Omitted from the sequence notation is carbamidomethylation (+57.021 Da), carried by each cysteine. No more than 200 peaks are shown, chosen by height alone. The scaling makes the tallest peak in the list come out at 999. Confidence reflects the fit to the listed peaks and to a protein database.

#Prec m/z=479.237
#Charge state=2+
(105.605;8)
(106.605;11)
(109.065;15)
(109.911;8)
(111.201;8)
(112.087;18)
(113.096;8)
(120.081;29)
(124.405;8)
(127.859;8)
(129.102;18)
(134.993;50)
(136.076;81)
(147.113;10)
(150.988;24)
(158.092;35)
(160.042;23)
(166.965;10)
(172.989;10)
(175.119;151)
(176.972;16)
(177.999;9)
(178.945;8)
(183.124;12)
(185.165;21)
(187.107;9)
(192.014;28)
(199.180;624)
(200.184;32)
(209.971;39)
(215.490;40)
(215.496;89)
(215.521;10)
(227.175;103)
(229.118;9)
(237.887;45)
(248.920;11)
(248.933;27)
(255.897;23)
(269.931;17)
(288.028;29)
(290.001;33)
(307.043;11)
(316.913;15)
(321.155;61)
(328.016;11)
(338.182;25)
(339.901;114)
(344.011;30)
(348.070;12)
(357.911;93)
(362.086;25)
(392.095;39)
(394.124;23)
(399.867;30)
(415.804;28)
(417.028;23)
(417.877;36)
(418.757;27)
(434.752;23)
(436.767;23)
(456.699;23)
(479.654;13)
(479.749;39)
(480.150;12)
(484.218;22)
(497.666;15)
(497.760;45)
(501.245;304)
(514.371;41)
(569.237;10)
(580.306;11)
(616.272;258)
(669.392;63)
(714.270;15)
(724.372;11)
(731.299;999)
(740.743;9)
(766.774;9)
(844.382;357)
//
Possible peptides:
#1 LLDDYYR: very strong
Modifications: none; Monoisotopic mass: 956.4603 Da; Bond coverage: 6 of 6; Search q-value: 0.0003; Protein: Phosphoglucomutase (pgm, P74643); Position in protein: 40-46; Species: Synechocystis sp.; Residues whose order the peaks leave open: none
Interpreted peaks: 112.087 = immonium R-NH3 | 136.076 = immonium Y | 158.092 = y1-NH3 | 175.119 = y1 | 199.180 = a2 | 200.184 = a2 isotope | 227.175 = b2 | 229.118 = internal LD | 321.155 = y2-NH3 | 338.182 = y2 | 394.124 = internal DDY | 484.218 = y3-NH3 | 501.245 = y3 | 616.272 = y4 | 714.270 = y5-NH3 | 731.299 = y5 | 844.382 = y6

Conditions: Sample origin: Synechocystis sp. PCC 6803. Recorded for this sample: strain: PCC 6803; material: cells; genotype: wild type with plasmid pVZ322S expressing Slr1079-3xFLAG; treatment: bait: Slr1079-3xFLAG; time: 24 h after rhamnose induction; medium: CD medium (high-density cultivation); extract: anti-FLAG co-immunoprecipitation eluate. Enzyme: trypsin. Note that the instrument was Q Exactive HF. Note that fragments of known charge are reported as if singly charged.